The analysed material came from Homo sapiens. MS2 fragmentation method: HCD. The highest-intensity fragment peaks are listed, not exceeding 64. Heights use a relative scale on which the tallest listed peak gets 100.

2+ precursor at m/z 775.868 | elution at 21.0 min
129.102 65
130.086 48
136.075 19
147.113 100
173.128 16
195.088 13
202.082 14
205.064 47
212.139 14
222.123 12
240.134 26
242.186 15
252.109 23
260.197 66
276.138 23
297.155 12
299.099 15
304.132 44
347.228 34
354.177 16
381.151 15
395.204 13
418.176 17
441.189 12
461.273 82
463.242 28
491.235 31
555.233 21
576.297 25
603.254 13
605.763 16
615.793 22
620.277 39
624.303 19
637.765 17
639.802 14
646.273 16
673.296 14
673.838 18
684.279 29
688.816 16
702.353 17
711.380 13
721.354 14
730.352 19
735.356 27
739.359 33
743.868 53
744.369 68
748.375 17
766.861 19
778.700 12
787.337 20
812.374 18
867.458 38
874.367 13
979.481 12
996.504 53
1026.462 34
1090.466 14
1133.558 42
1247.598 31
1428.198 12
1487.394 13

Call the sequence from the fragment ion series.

Precursor: m/z 775.868; charge: 2+; neutral mass: 1549.721 Da.

y ladder (C-terminus first), start = water + proton (19.018):
y1 147.113: +128.095 = K
y2 260.197: +113.084 = L/I
y3 347.228: +87.031 = S
y4 461.273: +114.045 = N
y5 576.297: +115.024 = D
y6 739.359: +163.062 = Y
y7 867.458: +128.099 = K
y8 996.504: +129.046 = E
y9 1133.558: +137.054 = H
y10 1247.598: +114.040 = N
Difference between MH+ and the last y ion: 303.13 = a gap that fits M(+15.99) + R (order open)

The b series is read from the N-terminus and starts from a proton (1.007):
b2 205.064: +204.057 = a gap that fits G + M(+15.99) (order open)
b3 304.132: +99.068 = V
b4 418.176: +114.044 = N
b5 555.233: +137.057 = H
b6 684.279: +129.046 = E
b7 812.374: +128.095 = K
b9 1090.466: +278.092 = a gap that fits D + Y, or F + M, or M + M(+15.99) (order open)

From these steps alone: (204.057 Da)VNHEKYDNSLK. Mass does not tell L from I, so L stands for either.

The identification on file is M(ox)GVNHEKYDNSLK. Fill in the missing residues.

Gap 204.057 -> M(ox)G (204.057)
Peptide mass: 1549.719 Da (calculated).

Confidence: almost certain, 99%
Fragment matches:
147.113  y1
461.273  y4
744.369  parent-64^2 M+1
260.197  y2
129.102  y1-18
743.868  parent-64^2
996.504  y8
130.086  y1-17
205.064  b2
304.132  b3
1133.558  y9
620.277  b6-64
867.458  y7
347.228  y3
1026.462  b9-64
739.359  y6
1247.598  y10
491.235  b5-64
684.279  b6
240.134  b3-64
576.297  y5
252.109  internal NH
276.138  a3
615.793  y10-17^2
555.233  b5
766.861  parent-18^2
624.303  y10^2
136.075  imm. Y
812.374  b7
673.838  y11^2
748.375  b7-64
637.765  b11-17^2
702.353  y12^2
418.176  b4
354.177  b4-64
646.273  b11^2
381.151  internal NHE
242.186  y2-18
202.082  internal NS
721.354  y6-18
1090.466  b9
395.204  internal HEK
979.481  y8-17